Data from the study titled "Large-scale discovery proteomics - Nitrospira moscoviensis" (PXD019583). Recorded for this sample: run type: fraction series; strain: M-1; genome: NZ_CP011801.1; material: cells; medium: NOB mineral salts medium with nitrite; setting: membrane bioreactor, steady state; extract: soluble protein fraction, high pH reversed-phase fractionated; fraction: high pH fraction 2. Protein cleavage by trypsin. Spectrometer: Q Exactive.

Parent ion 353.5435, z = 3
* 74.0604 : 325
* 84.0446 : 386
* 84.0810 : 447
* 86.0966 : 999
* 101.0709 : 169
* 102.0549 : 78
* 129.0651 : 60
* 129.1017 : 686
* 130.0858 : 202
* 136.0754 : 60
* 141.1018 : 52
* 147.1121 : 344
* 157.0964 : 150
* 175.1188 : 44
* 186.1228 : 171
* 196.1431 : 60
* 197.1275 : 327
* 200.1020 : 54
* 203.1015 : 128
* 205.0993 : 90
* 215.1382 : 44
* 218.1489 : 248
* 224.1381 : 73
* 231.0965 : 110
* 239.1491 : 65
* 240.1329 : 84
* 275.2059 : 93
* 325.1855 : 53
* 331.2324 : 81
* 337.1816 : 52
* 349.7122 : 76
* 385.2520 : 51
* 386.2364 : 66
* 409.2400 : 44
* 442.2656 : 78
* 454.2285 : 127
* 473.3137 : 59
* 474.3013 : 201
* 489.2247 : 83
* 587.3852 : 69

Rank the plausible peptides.
QLTEIAQKK
Conf.: firm, 99%

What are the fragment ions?
mz,ion
74.0604,y1++
84.0446,imm E-H2O
84.0810,imm K-NH3
86.0966,imm L/I
101.0709,a1
102.0549,imm E
129.1017,y1-H2O
130.0858,y1-NH3
147.1121,y1
197.1275,LT-H2O internal
200.1020,AQ internal
203.1015,TE-CO internal
215.1382,LT internal
224.1381,b2-H2O
231.0965,TE internal
275.2059,y2
325.1855,b3-H2O
349.7122,y6-H2O++
385.2520,y3-H2O
386.2364,y3-NH3
409.2400,y7++
454.2285,b4-H2O
474.3013,y4
587.3852,y5

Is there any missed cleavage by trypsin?
Missed cleavages: 1; C-terminal to K8.

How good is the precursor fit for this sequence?
Calculated m/z: 353.5450; error: -4.2 ppm.